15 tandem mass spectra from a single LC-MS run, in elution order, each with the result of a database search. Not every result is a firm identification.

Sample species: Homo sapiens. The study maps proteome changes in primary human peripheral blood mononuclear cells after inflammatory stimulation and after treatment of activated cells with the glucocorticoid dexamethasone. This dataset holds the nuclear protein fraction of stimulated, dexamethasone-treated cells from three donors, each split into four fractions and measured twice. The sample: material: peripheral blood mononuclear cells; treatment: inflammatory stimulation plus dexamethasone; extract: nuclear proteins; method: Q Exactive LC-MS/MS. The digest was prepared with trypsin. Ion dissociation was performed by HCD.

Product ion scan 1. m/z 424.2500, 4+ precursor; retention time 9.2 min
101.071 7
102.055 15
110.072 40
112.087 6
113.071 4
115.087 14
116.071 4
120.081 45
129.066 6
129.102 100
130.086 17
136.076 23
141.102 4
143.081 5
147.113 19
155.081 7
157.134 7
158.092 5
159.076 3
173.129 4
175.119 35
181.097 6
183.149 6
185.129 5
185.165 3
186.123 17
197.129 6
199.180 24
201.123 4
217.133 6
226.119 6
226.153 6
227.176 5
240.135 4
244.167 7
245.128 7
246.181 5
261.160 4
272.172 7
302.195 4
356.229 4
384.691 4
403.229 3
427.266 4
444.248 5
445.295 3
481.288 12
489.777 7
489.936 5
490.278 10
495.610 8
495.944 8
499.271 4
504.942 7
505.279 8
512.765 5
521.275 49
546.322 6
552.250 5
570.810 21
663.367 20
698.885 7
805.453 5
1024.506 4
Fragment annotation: {"175.119": "y1", "403.229": "y3", "521.275": "y9(2+)", "570.810": "y10(2+)", "663.367": "y12(2+)", "698.885": "y13(2+)", "489.936": "y14(3+)", "227.176": "b2", "158.092": "y1-NH3", "512.765": "y9-NH3(2+)", "199.180": "a2", "356.229": "internal AGKV", "481.288": "internal VPQR", "101.071": "immonium Q", "102.055": "immonium E", "112.087": "immonium R-NH3"}
Top candidate: LLAAGKVPQRAGEVER 0.90
Precursor neutral mass: 1692.971 Da

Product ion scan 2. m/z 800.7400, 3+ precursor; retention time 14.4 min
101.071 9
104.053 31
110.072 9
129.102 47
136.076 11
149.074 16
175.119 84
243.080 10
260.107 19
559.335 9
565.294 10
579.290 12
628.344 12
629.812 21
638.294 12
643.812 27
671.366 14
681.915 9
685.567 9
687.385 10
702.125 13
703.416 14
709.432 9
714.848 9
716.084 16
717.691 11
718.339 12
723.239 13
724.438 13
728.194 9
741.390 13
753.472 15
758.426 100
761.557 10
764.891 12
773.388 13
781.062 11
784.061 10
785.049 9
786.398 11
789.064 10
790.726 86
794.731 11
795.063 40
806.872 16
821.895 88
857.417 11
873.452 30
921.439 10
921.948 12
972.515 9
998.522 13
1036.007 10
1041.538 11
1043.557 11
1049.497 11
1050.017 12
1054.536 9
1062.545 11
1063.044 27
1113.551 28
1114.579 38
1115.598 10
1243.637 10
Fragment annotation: {"175.119": "y1", "559.335": "y4", "687.385": "y5", "758.426": "y6", "873.452": "y7", "972.515": "y8", "1043.557": "y9", "1114.579": "y10", "1243.637": "y11", "764.891": "y13(2+)", "260.107": "b2", "579.290": "b9(2+)", "643.812": "b10(2+)", "714.848": "b12(2+)", "821.895": "b14(2+)", "857.417": "b15(2+)", "921.439": "b16(2+)", "1049.497": "b18(2+)", "1113.551": "b19(2+)", "741.390": "y6-NH3", "1062.545": "y18-NH3(2+)", "243.080": "b2-NH3", "794.731": "precursor-H2O(3+)", "795.063": "precursor-NH3(3+)", "101.071": "immonium Q", "104.053": "immonium M", "921.948": "b16(2+)+i", "1063.044": "y18-NH3(2+)+i"}
Top candidate: MQEEVVRREEAAVDAQQQKR 0.99
Precursor neutral mass: 2399.198 Da

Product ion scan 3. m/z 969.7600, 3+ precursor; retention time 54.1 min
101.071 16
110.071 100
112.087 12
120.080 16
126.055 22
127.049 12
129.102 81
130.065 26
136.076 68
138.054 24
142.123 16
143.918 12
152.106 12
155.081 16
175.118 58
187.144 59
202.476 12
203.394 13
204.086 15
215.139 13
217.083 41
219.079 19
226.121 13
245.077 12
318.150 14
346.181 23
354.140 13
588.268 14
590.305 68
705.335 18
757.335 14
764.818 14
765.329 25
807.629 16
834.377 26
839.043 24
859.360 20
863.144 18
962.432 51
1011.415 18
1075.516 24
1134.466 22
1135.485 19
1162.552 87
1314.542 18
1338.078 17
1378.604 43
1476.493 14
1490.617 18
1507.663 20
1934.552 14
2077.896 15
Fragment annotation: {"175.118": "y1", "346.181": "y3", "590.305": "y5", "705.335": "y6", "834.377": "y7", "962.432": "y8", "1075.516": "y9", "1162.552": "y10", "1378.604": "y12", "1507.663": "y13", "215.139": "b2", "764.818": "b13(2+)", "1490.617": "y13-NH3", "187.144": "a2", "217.083": "internal TD", "245.077": "internal DE", "101.071": "immonium Q", "110.071": "immonium H", "112.087": "immonium R-NH3"}
Top candidate: LTDTSKDEENHEESESLQEDMLGNR isolated at M+1 0.90
Precursor neutral mass: 2906.258 Da (M+1 peak)

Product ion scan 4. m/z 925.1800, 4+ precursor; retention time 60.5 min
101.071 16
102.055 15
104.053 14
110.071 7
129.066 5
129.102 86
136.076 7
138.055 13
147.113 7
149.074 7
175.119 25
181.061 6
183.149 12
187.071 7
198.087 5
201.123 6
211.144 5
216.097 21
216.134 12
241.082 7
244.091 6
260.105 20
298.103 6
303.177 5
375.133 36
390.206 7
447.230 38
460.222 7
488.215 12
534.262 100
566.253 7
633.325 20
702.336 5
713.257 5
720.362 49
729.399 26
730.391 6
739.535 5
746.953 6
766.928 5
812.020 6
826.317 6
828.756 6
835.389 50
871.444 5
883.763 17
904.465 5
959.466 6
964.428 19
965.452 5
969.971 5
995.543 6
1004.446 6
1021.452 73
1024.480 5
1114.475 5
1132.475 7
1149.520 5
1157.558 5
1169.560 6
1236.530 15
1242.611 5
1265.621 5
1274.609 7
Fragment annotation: {"175.119": "y1", "303.177": "y2", "390.206": "y3", "447.230": "y4", "534.262": "y5", "633.325": "y6", "720.362": "y7", "835.389": "y8", "964.428": "y9", "1021.452": "y10", "1149.520": "y11", "1236.530": "y12", "1132.475": "y11-NH3", "566.253": "y11-H2O(2+)", "183.149": "internal LP-CO", "187.071": "internal EG", "198.087": "internal SQ-H2O", "201.123": "internal LS", "211.144": "internal LP", "216.097": "internal SQ", "216.134": "internal SK", "244.091": "internal QD", "101.071": "immonium Q", "102.055": "immonium E", "104.053": "immonium M"}
Top candidate: (ac)-MQDIKLPLSKGTM(ox)DDISQEEGSSQGEDSVSGSQR 0.55 / (ac)-M(ox)QDIKLPLSKGTMDDISQEEGSSQGEDSVSGSQR 0.35
Too few site-determining ions to place the modification firmly.
Precursor neutral mass: 3696.691 Da

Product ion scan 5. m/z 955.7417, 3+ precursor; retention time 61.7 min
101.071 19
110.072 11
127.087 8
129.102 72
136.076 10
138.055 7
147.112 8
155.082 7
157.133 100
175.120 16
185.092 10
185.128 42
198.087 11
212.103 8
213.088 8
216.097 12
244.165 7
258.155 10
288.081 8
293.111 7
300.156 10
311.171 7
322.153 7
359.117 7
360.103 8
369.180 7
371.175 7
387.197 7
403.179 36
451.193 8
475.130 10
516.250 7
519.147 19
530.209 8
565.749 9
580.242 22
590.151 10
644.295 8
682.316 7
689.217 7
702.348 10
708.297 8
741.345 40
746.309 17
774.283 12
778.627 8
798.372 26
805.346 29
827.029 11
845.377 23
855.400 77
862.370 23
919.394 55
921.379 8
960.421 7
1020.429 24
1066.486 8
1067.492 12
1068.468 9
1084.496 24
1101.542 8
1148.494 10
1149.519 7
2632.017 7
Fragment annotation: {"175.120": "y1", "322.153": "y2", "451.193": "y3", "580.242": "y4", "708.297": "y6", "805.346": "y7", "403.179": "y7(2+)", "862.370": "y8", "919.394": "y9", "1020.429": "y10", "1148.494": "y11", "185.128": "b2", "300.156": "b3", "530.209": "b5", "774.283": "b7", "258.155": "y2-CH4SO", "387.197": "y3-CH4SO", "798.372": "y8-CH4SO", "855.400": "y9-CH4SO", "1084.496": "y11-CH4SO", "565.749": "y11-H2O(2+)", "157.133": "a2", "198.087": "internal TGG-H2O", "212.103": "internal GGP", "216.097": "internal TGG", "288.081": "internal GDD", "359.117": "internal AGDD", "360.103": "internal DDE", "475.130": "internal DDDE", "101.071": "immonium Q"}
Top candidate: ALDDDEDVKVC(cam)AGDDVQTGGPGAEEM(ox)R 0.99
Precursor neutral mass: 2864.203 Da

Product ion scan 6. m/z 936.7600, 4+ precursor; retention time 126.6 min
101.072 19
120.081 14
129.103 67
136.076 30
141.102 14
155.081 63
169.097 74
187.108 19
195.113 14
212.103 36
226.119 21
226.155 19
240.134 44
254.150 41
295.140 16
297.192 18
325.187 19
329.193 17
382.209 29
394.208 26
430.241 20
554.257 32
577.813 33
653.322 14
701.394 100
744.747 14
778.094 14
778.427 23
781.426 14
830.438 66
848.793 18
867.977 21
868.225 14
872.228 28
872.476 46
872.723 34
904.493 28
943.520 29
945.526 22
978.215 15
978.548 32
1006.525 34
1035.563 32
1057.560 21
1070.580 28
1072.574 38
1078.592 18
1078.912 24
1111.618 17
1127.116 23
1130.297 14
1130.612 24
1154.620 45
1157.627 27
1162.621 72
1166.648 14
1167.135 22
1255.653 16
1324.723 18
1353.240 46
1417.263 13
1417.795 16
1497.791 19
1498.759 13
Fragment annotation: {"329.193": "y3", "430.241": "y4", "701.394": "y7", "830.438": "y8", "943.520": "y9", "1057.560": "y10", "1154.620": "y11", "577.813": "y11(2+)", "1255.653": "y12", "1497.791": "y14", "1006.525": "y19(2+)", "1070.580": "y20(2+)", "1127.116": "y21(2+)", "1162.621": "y22(2+)", "1324.723": "y25(2+)", "1353.240": "y26(2+)", "978.215": "y28(3+)", "1035.563": "y30(3+)", "872.228": "y34(4+)", "187.108": "b2", "169.097": "b2-H2O", "240.134": "b3-H2O", "394.208": "b5-H2O", "155.081": "internal PG", "212.103": "internal PN", "226.119": "internal PQ", "254.150": "internal PGV", "325.187": "internal PQV", "382.209": "internal PGVQ", "554.257": "internal PGVQGD", "101.072": "immonium Q", "872.476": "y34(4+)+i", "872.723": "y34(4+)+2i", "978.548": "y28(3+)+i"}
Top candidate: VSAPGVQGDVKGPQVALKGSRVDIETPNLEGTLTGPR isolated at M+1 0.90
Precursor neutral mass: 3743.011 Da (M+1 peak)

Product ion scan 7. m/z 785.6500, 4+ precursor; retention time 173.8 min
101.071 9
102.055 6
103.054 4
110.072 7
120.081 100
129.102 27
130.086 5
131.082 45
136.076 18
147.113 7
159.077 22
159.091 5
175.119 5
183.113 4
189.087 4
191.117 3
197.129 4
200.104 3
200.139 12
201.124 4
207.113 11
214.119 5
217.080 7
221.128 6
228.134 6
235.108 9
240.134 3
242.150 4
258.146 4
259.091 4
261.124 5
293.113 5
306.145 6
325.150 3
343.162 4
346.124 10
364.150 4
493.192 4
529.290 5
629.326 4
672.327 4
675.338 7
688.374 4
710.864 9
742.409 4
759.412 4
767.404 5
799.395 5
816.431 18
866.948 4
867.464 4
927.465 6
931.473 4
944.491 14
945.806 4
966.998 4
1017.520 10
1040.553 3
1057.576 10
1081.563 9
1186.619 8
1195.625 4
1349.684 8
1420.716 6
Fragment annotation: {"147.113": "y1", "688.374": "y5", "759.412": "y6", "816.431": "y7", "944.491": "y8", "1057.576": "y9", "529.290": "y9(2+)", "1186.619": "y10", "1349.684": "y11", "675.338": "y11(2+)", "1420.716": "y12", "710.864": "y12(2+)", "767.404": "y13(2+)", "866.948": "y15(2+)", "931.473": "y16(2+)", "966.998": "y17(2+)", "1017.520": "y18(2+)", "1081.563": "y19(2+)", "159.077": "b2", "306.145": "b3", "129.102": "y1-H2O", "130.086": "y1-NH3", "258.146": "y2-NH3", "927.465": "y8-NH3", "1040.553": "y9-NH3", "131.082": "a2", "189.087": "internal SE-CO", "200.104": "internal AQ", "200.139": "internal NI-CO", "207.113": "internal FS-CO", "214.119": "internal VN", "217.080": "internal SE", "228.134": "internal NI", "235.108": "internal FS", "242.150": "internal QL", "259.091": "internal EE", "293.113": "internal YE", "325.150": "internal EVN-H2O", "343.162": "internal EVN", "346.124": "internal SEE", "364.150": "internal FSE", "493.192": "internal FSEE", "101.071": "immonium Q", "102.055": "immonium E", "120.081": "immonium F", "136.076": "immonium Y"}
Top candidate: SAFSEEVNIKTAEAQLAYELQGAREQQK isolated at M+1 0.85
Precursor neutral mass: 3138.571 Da (M+1 peak)

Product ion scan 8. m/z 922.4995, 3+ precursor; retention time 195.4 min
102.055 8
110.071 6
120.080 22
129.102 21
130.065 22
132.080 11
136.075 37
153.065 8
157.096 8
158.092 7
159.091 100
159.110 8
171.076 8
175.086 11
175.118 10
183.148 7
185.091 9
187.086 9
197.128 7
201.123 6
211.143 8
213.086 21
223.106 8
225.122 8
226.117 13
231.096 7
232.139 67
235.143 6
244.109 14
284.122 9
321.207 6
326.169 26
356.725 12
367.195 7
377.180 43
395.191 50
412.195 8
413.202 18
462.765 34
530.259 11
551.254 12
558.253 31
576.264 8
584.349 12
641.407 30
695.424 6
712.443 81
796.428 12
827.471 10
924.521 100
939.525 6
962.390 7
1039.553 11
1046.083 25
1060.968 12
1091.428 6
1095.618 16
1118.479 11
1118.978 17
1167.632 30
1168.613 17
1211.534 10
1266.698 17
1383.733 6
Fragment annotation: {"641.407": "y5", "321.207": "y5(2+)", "712.443": "y6", "356.725": "y6(2+)", "827.471": "y7", "924.521": "y8", "462.765": "y8(2+)", "1039.553": "y9", "1046.083": "y19(2+)", "1095.618": "y20(2+)", "225.122": "b2", "326.169": "b3", "413.202": "b4", "576.264": "b5", "129.102": "y1-H2O", "395.191": "b4-H2O", "558.253": "b5-H2O", "197.128": "a2", "157.096": "internal VG", "183.148": "internal PL-CO", "185.091": "internal DP-CO", "201.123": "internal VT", "211.143": "internal PL", "213.086": "internal DP", "231.096": "internal TE", "284.122": "internal PDA", "102.055": "immonium E", "136.075": "immonium Y"}
Top candidate: (pyro)-QLTSYVGSVRPLVTELDPDAPIRQK 0.90
Precursor neutral mass: 2764.477 Da

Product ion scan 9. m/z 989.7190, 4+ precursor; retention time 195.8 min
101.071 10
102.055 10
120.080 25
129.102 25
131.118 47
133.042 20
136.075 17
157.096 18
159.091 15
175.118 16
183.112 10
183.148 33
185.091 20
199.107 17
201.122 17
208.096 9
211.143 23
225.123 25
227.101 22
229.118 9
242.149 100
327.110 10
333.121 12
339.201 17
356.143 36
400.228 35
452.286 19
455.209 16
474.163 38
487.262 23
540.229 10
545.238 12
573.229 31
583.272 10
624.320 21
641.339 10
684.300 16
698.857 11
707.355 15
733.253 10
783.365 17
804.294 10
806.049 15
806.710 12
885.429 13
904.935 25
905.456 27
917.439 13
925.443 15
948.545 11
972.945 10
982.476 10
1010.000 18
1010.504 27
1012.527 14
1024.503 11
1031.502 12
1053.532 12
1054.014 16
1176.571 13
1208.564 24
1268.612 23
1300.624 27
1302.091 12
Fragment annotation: {"175.118": "y1", "400.228": "y4", "487.262": "y5", "624.320": "y6", "1012.527": "y9", "917.439": "y16(2+)", "1208.564": "y21(2+)", "806.049": "y21(3+)", "1300.624": "y23(2+)", "242.149": "b2", "339.201": "b3", "452.286": "b4", "925.443": "b8", "1024.503": "b9", "707.355": "y7-CH4SO", "972.945": "y17-NH3(2+)", "1176.571": "y21-CH4SO(2+)", "1268.612": "y23-CH4SO(2+)", "225.123": "b2-NH3", "333.121": "internal C(cam)AT", "356.143": "internal PEE", "455.209": "internal PEEV", "474.163": "internal PSC(cam)E", "540.229": "internal PSPEE", "573.229": "internal PSC(cam)EV", "583.272": "internal PEEVQ", "684.300": "internal PLPSC(cam)E", "101.071": "immonium Q", "102.055": "immonium E", "120.080": "immonium F", "133.042": "immonium C(cam)", "159.091": "immonium W"}
Top candidate: LQPLPSC(cam)EVC(cam)ATPSPEEVQSWAQSFDKLM(ox)HSPAGR 0.90
Precursor neutral mass: 3954.847 Da

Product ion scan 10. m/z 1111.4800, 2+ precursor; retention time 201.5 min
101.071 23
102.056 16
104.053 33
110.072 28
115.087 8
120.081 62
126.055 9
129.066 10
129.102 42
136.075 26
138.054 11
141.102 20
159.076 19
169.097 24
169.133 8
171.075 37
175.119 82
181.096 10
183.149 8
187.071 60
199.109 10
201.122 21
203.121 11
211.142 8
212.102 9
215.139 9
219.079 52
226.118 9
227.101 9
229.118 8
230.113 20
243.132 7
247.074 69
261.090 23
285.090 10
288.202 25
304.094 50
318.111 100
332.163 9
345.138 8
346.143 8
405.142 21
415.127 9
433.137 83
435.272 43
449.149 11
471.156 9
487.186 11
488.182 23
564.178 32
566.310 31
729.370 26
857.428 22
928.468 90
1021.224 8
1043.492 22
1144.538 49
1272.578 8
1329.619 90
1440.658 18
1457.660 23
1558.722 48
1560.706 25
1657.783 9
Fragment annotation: {"175.119": "y1", "288.202": "y2", "435.272": "y3", "566.310": "y4", "729.370": "y5", "857.428": "y6", "928.468": "y7", "1043.492": "y8", "1144.538": "y9", "1329.619": "y11", "1457.660": "y12", "1558.722": "y13", "1657.783": "y14", "247.074": "b2", "304.094": "b3", "433.137": "b4", "564.178": "b5", "1440.658": "y12-NH3", "415.127": "b4-H2O", "219.079": "a2", "405.142": "a4", "159.076": "internal GE-CO", "187.071": "internal GE", "201.122": "internal VT", "212.102": "internal TQ-H2O", "230.113": "internal TQ", "261.090": "internal EM", "318.111": "internal MGE", "332.163": "internal MVT", "345.138": "internal QTD", "449.149": "internal MGEM", "101.071": "immonium Q", "102.056": "immonium E", "104.053": "immonium M", "120.081": "immonium F", "136.075": "immonium Y"}
Top candidate: DMGEMVTQGQTDAQYMFLR isolated at M+1 0.90
Precursor neutral mass: 2220.945 Da (M+1 peak)

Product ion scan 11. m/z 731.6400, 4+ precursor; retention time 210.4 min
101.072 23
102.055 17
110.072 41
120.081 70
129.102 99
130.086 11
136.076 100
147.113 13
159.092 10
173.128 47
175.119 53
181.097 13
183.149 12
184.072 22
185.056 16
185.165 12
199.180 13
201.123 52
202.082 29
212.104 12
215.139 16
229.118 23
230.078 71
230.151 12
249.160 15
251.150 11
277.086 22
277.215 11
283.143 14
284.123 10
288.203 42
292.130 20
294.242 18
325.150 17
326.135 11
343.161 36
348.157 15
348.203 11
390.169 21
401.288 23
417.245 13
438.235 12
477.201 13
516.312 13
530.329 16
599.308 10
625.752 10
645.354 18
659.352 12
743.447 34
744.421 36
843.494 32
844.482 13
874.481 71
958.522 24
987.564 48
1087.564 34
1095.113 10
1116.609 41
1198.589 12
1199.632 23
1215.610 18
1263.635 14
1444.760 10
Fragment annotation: {"175.119": "y1", "288.203": "y2", "401.288": "y3", "516.312": "y4", "645.354": "y5", "744.421": "y6", "843.494": "y7", "958.522": "y8", "1087.564": "y9", "1215.610": "y10", "1444.760": "y12", "230.078": "b2", "343.161": "b3", "1198.589": "y10-NH3", "599.308": "y10-H2O(2+)", "325.150": "b3-H2O", "326.135": "b3-NH3", "202.082": "a2", "348.203": "internal PLH", "101.072": "immonium Q", "102.055": "immonium E", "110.072": "immonium H", "136.076": "immonium Y"}
Top candidate: NDLYQ(deam)TPLHLAVITKQEDVVEDLLR 0.75 / NDLYQTPLHLAVITKQ(deam)EDVVEDLLR 0.10 / NDLYQTPLHLAVITKQEDVVEDLLR isolated at M+1 0.10
Precursor neutral mass: 2922.531 Da

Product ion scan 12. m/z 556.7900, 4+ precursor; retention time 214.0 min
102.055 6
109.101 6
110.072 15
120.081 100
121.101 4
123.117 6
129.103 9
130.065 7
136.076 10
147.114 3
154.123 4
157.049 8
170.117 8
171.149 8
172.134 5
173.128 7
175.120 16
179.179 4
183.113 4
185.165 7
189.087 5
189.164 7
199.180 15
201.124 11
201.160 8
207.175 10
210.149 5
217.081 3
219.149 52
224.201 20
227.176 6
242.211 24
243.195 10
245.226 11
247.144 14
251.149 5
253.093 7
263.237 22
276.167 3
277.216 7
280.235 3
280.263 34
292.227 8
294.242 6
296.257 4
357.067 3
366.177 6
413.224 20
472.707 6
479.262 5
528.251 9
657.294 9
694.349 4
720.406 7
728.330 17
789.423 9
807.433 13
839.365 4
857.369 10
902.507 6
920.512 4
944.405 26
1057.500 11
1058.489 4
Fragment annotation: {"175.120": "y1", "276.167": "y2", "413.224": "y3", "528.251": "y4", "657.294": "y5", "728.330": "y6", "857.369": "y7", "944.405": "y8", "472.707": "y8(2+)", "1057.500": "y9", "247.144": "b2", "839.365": "y7-H2O", "219.149": "a2", "173.128": "internal SI-CO", "183.113": "internal SI-H2O", "189.087": "internal SE-CO", "199.180": "internal LL-CO", "201.124": "internal SI", "217.081": "internal SE", "227.176": "internal LL", "251.149": "internal HL", "253.093": "internal DH", "366.177": "internal LDH", "479.262": "internal LLDH", "102.055": "immonium E", "110.072": "immonium H", "120.081": "immonium F"}
Top candidate: FVLLDHLQSILSEAEDHTR isolated at M+1 0.85
Precursor neutral mass: 2223.131 Da (M+1 peak)

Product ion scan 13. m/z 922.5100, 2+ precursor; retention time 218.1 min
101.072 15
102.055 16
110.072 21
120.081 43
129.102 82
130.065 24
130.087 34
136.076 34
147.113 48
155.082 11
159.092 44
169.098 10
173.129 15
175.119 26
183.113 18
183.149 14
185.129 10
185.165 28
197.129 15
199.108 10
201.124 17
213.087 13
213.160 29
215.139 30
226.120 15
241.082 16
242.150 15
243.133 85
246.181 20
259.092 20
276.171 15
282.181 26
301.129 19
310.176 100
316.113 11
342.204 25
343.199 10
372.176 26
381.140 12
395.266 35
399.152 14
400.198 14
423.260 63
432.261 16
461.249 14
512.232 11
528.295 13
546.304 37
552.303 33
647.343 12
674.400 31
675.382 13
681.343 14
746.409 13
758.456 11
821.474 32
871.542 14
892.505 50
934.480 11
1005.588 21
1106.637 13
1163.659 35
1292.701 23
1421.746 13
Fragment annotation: {"147.113": "y1", "246.181": "y2", "432.261": "y3", "546.304": "y4", "674.400": "y5", "821.474": "y6", "892.505": "y7", "1005.588": "y8", "1106.637": "y9", "1163.659": "y10", "1292.701": "y11", "1421.746": "y12", "310.176": "b3", "423.260": "b4", "552.303": "b5", "681.343": "b6", "129.102": "y1-H2O", "130.087": "y1-NH3", "528.295": "y4-H2O", "934.480": "b9-H2O", "183.113": "a2", "282.181": "a3", "395.266": "a4", "185.129": "internal IA", "185.165": "internal VL-CO", "197.129": "internal TI-H2O", "213.160": "internal VL", "215.139": "internal TI", "241.082": "internal EE-H2O", "243.133": "internal LE", "259.092": "internal EE", "276.171": "internal FK", "301.129": "internal NW", "316.113": "internal EEG", "342.204": "internal VLE", "343.199": "internal GTIA", "372.176": "internal LEE", "400.198": "internal NWV", "461.249": "internal AFKN", "101.072": "immonium Q", "102.055": "immonium E", "120.081": "immonium F", "159.092": "immonium W"}
Top candidate: (pyro)-QVVLEEGTIAFKNWVK 0.90
Precursor neutral mass: 1843.005 Da

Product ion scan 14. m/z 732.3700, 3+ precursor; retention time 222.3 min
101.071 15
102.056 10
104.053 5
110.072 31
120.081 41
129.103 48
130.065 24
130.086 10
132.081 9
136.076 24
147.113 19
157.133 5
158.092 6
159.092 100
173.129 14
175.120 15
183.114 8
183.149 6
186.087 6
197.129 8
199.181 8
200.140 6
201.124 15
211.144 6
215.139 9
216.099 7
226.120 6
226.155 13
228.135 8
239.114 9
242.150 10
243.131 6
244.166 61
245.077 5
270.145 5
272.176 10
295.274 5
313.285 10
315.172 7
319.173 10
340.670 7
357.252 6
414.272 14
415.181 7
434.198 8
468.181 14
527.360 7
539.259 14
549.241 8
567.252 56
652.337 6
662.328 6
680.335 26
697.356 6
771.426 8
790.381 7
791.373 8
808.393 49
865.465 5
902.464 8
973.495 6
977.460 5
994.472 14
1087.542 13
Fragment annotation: {"147.113": "y1", "244.166": "y2", "357.252": "y3", "414.272": "y4", "527.360": "y5", "771.426": "y7", "902.464": "y8", "973.495": "y9", "1087.542": "y10", "239.114": "b2", "468.181": "b4", "567.252": "b5", "680.335": "b6", "340.670": "b6(2+)", "808.393": "b7", "994.472": "b8", "129.103": "y1-H2O", "130.086": "y1-NH3", "226.155": "y2-H2O", "549.241": "b5-H2O", "662.328": "b6-H2O", "790.381": "b7-H2O", "791.373": "b7-NH3", "977.460": "b8-NH3", "539.259": "a5", "652.337": "a6", "158.092": "internal NA-CO", "183.149": "internal LP-CO", "186.087": "internal NA", "200.140": "internal LN-CO", "211.144": "internal LP", "228.135": "internal LN", "242.150": "internal IQ", "245.077": "internal DE", "415.181": "internal DEIG", "101.071": "immonium Q", "102.056": "immonium E", "104.053": "immonium M", "110.072": "immonium H", "159.092": "immonium W"}
Top candidate: HTDNVIQWLNAMDEIGLPK isolated at M+1 0.90
Precursor neutral mass: 2194.088 Da (M+1 peak)

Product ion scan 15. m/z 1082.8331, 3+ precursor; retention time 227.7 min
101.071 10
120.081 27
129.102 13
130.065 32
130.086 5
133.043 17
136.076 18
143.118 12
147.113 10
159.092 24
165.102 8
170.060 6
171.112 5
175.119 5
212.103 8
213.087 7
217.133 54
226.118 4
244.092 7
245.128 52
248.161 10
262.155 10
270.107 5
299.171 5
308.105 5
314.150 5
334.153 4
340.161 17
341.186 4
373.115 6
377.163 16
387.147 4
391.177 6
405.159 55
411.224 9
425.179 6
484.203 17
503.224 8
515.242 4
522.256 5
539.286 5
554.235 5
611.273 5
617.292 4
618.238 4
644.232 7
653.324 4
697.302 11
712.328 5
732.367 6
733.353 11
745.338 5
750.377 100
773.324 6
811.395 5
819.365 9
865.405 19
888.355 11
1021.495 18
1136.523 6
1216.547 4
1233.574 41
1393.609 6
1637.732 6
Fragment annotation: {"147.113": "y1", "248.161": "y2", "411.224": "y3", "539.286": "y4", "653.324": "y5", "750.377": "y6", "865.405": "y7", "1021.495": "y9", "1136.523": "y10", "1233.574": "y11", "617.292": "y11(2+)", "1393.609": "y12", "697.302": "y12(2+)", "1637.732": "y14", "819.365": "y14(2+)", "171.112": "b2", "299.171": "b3", "515.242": "b5", "129.102": "y1-H2O", "130.086": "y1-NH3", "522.256": "y4-NH3", "732.367": "y6-H2O", "733.353": "y6-NH3", "1216.547": "y11-NH3", "611.273": "b7-H2O", "712.328": "b8-H2O", "811.395": "b9-H2O", "143.118": "a2", "212.103": "internal PN", "213.087": "internal PD", "217.133": "internal PF-CO", "244.092": "internal QD", "245.128": "internal PF", "270.107": "internal PDG", "308.105": "internal FC(cam)", "334.153": "internal FW", "340.161": "internal PNQ", "373.115": "internal C(cam)PD", "391.177": "internal FWG", "405.159": "internal PFC(cam)", "425.179": "internal NYF", "484.203": "internal PDGVD", "503.224": "internal PNQY", "101.071": "immonium Q", "120.081": "immonium F", "133.043": "immonium C(cam)", "136.076": "immonium Y", "159.092": "immonium W"}
Top candidate: GLQDTGGTVNYFWGIPFC(cam)PDGVDPNQYTK 0.99
Precursor neutral mass: 3245.477 Da